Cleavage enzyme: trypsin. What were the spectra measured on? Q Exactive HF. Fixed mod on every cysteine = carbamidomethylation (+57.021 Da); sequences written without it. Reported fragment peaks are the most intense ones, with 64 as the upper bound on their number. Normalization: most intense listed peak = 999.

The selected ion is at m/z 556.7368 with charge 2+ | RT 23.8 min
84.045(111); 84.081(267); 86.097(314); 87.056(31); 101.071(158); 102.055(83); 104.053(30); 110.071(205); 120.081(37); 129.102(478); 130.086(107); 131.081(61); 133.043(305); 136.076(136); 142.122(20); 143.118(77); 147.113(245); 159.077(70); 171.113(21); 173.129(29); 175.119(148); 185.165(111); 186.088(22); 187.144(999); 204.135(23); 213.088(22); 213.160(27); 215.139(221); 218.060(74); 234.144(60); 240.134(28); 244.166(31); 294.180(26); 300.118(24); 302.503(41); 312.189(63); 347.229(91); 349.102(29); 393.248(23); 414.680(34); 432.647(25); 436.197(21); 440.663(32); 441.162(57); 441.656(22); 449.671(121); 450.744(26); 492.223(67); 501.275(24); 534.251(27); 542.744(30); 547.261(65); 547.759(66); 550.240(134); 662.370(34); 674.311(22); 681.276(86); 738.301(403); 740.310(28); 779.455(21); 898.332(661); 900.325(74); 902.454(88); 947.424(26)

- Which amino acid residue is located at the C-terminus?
  R, arginine.

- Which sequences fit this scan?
  TLCGMNTCR
Confidence: 99%

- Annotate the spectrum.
  187.14 (a2); 898.33 (y7); 738.30 (y6); 86.10 (imm. L/I); 133.04 (imm. C(cam)); 215.14 (b2); 175.12 (y1); 550.24 (y4); 449.67 (y7^2+); 681.28 (y5); 218.06 (internal-CG); 440.66 (y7-H2O^2+); 87.06 (imm. N); 104.05 (imm. M); 349.10 (internal-CGM); 436.20 (y3)

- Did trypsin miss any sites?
  There are none.

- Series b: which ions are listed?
  b2.

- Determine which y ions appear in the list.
  y1, y3, y4, y5, y6 and y7.